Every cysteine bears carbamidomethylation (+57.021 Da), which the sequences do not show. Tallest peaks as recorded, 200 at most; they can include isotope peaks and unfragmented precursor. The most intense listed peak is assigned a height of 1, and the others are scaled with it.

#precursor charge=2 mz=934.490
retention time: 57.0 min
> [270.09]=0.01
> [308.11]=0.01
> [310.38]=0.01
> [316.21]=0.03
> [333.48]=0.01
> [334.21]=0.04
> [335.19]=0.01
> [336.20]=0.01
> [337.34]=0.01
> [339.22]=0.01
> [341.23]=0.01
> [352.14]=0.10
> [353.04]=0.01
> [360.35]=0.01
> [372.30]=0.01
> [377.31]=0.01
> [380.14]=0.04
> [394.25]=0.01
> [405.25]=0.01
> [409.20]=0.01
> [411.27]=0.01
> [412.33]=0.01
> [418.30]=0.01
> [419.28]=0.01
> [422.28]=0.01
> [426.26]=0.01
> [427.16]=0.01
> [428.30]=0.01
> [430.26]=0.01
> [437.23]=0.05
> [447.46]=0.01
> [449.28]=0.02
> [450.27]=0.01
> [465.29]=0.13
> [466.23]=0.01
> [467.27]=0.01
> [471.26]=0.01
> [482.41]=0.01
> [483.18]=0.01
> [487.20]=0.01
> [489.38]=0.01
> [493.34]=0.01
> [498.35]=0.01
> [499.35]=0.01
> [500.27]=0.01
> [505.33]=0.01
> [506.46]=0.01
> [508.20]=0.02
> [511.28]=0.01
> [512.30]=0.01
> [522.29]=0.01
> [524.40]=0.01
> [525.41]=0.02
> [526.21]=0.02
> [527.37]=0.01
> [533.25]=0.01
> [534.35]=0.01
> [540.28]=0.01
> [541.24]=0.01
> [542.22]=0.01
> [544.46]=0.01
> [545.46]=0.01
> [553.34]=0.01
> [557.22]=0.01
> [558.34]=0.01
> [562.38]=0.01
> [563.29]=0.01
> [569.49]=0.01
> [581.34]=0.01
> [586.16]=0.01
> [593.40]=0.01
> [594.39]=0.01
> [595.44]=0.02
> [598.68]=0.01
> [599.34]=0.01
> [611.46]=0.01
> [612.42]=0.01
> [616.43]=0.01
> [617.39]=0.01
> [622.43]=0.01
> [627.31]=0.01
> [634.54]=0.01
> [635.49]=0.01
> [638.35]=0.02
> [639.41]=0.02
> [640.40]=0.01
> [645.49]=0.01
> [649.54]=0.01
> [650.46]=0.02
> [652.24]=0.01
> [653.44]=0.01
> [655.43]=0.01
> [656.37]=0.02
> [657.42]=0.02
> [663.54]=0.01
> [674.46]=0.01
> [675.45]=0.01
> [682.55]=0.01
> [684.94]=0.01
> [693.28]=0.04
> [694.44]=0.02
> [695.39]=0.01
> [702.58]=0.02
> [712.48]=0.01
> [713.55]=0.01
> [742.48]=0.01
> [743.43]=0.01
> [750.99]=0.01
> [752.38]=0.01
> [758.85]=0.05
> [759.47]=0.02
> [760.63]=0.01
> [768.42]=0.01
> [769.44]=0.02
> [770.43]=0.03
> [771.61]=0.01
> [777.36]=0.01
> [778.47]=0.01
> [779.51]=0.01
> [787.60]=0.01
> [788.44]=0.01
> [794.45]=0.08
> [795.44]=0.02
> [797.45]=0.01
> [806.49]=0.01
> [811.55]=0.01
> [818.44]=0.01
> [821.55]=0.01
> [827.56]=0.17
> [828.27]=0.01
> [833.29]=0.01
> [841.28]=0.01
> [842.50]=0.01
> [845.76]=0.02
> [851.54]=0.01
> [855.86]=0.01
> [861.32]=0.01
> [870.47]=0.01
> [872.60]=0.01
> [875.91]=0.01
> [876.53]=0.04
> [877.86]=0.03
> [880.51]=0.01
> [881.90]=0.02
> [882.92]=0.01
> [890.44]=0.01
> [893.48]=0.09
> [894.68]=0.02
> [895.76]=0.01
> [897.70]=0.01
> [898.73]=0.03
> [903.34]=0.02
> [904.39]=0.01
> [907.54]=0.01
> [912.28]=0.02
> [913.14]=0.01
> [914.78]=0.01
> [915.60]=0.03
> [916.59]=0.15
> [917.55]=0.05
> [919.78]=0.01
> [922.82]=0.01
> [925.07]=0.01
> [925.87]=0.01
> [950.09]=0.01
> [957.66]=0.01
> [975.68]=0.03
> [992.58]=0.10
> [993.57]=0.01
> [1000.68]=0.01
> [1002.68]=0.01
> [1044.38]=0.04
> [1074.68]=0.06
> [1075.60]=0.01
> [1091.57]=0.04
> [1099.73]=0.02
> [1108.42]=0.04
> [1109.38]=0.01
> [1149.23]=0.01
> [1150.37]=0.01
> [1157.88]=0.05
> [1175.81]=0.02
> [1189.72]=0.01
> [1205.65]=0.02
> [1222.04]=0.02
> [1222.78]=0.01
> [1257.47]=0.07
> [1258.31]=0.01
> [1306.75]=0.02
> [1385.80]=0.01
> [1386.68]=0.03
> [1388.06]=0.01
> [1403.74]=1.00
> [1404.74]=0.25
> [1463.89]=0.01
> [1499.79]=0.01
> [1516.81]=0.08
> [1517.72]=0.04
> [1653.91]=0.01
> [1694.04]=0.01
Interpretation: ITHLPTNVVVTCQTER
Estimated confidence: near certain, 99%
Elemental formula: C79H134N24O26S
Calculated mass: 1866.9622 Da
Share of listed intensity explained: 56%
Bonds covered: 10 of 15
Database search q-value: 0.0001
Source protein: Peptide chain release factor 2 (prfB, P28367)
Protein's organism: Bacillus subtilis
Precursor neutral mass: 1866.965 Da
Matched peaks: 1403.74 = y12, 1404.74 = y12 isotope, 827.56 = y14^2+, 465.29 = b4, 352.14 = b3, 992.58 = y8, 893.48 = y7, 1516.81 = y13, 794.45 = y6, 1074.68 = b10, 758.85 = y13^2+, 437.23 = a4, 876.53 = b8, 334.21 = b3-H2O, 1517.72 = y13 isotope, 1091.57 = y9, 693.28 = y5, 975.68 = b9, 1386.68 = y12-NH3, 894.68 = y7 isotope, 1306.75 = y11, 1205.65 = y10, 1175.81 = b11, 694.44 = y5 isotope, 795.44 = y6 isotope, 466.23 = b4 isotope, 993.57 = y8 isotope, 353.04 = b3 isotope, 1075.60 = b10 isotope

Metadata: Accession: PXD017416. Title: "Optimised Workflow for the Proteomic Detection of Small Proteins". Organism: Bacillus subtilis subsp. subtilis str. 168. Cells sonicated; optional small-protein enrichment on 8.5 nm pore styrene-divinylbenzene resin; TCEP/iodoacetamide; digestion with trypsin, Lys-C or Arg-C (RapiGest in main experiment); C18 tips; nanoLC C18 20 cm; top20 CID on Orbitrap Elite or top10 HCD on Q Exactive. Sample details: strain: 168 trp+; material: cells; extract: trypsin digest; method: LTQ Orbitrap Elite, CID. Peptides were produced with trypsin as the protease. Precursors were fragmented using CID. The fragment scans are low resolution (about ±0.5 m/z).